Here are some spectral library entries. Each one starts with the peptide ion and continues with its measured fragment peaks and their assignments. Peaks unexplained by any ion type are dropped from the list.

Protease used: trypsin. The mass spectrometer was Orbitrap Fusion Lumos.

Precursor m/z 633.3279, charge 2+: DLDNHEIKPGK
129.102	55	y(1)-H2O
130.086	21	y(1)-NH3
147.112	60	y(1)
201.123	42	a(2)
204.135	23	y(2)
283.175	14	y(3)-H2O
301.186	100	y(3)
429.277	21	y(4)
724.291	61	b(6)
837.376	28	b(7)
Assignment confidence: confident

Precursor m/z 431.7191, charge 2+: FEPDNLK
102.055	7	immonium E
120.081	100	immonium F
129.102	14	y(1)-H2O
130.086	7	y(1)-NH3
147.113	13	y(1)
249.124	31	a(2)
260.197	7	y(2)
277.119	6	b(2)
327.131	22	PDN internal
374.240	7	y(3)
440.215	4	PDNL internal
489.268	7	y(4)
586.321	39	y(5)
Assignment confidence: confident

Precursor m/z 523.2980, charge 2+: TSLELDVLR
102.055	2	immonium E
161.092	16	a(2)
171.076	5	b(2)-H2O
173.128	11	SL-CO internal
175.119	13	y(1)
183.112	3	SL-H2O internal
187.107	5	DV-CO internal
189.087	15	b(2)
201.123	10	SL internal
215.102	4	DV internal
215.139	9	LE-CO internal
243.134	9	LE internal
271.178	3	y(2)-NH3
284.161	14	b(3)-H2O
288.204	5	y(2)
302.172	3	b(3)
328.186	5	LDV internal
358.160	4	ELD internal
387.271	24	y(3)
502.298	31	y(4)
615.381	74	y(5)
726.412	12	y(6)-H2O
727.404	4	y(6)-NH3
744.423	100	y(6)
857.507	71	y(7)
926.532	4	y(8)-H2O
944.538	12	y(8)
Assignment confidence: confident

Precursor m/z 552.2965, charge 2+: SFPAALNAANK
120.081	5	immonium F
129.102	11	y(1)-H2O
130.086	2	y(1)-NH3
141.102	12	PA-CO internal
147.113	4	y(1)
169.097	13	PA internal
207.113	43	a(2)
235.108	5	b(2)
240.135	10	PAA internal
244.130	3	y(2)-NH3
257.125	1	NAA internal
261.156	7	y(2)
332.194	4	y(3)
353.219	3	PAAL internal
370.210	3	AALN internal
371.165	2	NAAN internal
403.230	5	y(4)
467.262	4	PAALN internal
500.246	2	y(5)-NH3
517.273	12	y(5)
538.298	6	PAALNA internal
630.357	13	y(6)
684.367	1	y(7)-NH3
701.395	38	y(7)
755.404	2	y(8)-NH3
772.432	39	y(8)
852.457	5	y(9)-NH3
869.484	100	y(9)
Assignment confidence: confident

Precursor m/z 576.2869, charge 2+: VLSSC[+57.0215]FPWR
120.081	5	immonium F
133.043	2	immonium C(cam)
173.129	1	LS-CO internal
175.119	6	y(1)
185.165	23	a(2)
201.124	2	LS internal
213.160	9	b(2)
284.141	1	PW internal
300.193	1	b(3)
335.103	1	SSC[+57.0215] internal
441.225	9	y(3)-NH3
458.252	13	y(3)
605.320	9	y(4)
765.351	10	y(5)
852.383	13	y(6)
921.407	4	y(7)-H2O
939.415	100	y(7)
1034.490	2	y(8)-H2O
1052.500	12	y(8)
Assignment confidence: confident

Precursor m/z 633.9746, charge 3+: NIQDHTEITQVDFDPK
200.139	41	a(2)
226.155	10	y(2)-H2O
228.135	8	b(2)
230.114	7	TQ internal
244.165	100	y(2)
263.103	4	DF internal
359.193	3	y(3)
378.130	4	DFD internal
381.154	3	QDH internal
477.199	3	VDFD internal
506.261	11	y(4)
608.276	6	b(5)
621.287	23	y(5)
691.314	4	b(6)-H2O
709.325	7	b(6)
720.356	25	y(6)
810.378	3	a(7)
820.365	10	b(7)-H2O
831.391	7	y(7)-NH3
838.368	41	b(7)
848.412	13	y(7)
923.455	4	a(8)
933.439	3	b(8)-H2O
934.432	4	b(8)-NH3
949.459	13	y(8)
951.454	18	b(8)
1034.488	14	b(9)-H2O
1052.509	6	b(9)
1062.546	3	y(9)
1180.554	4	b(10)
1292.640	3	y(11)
Assignment confidence: confident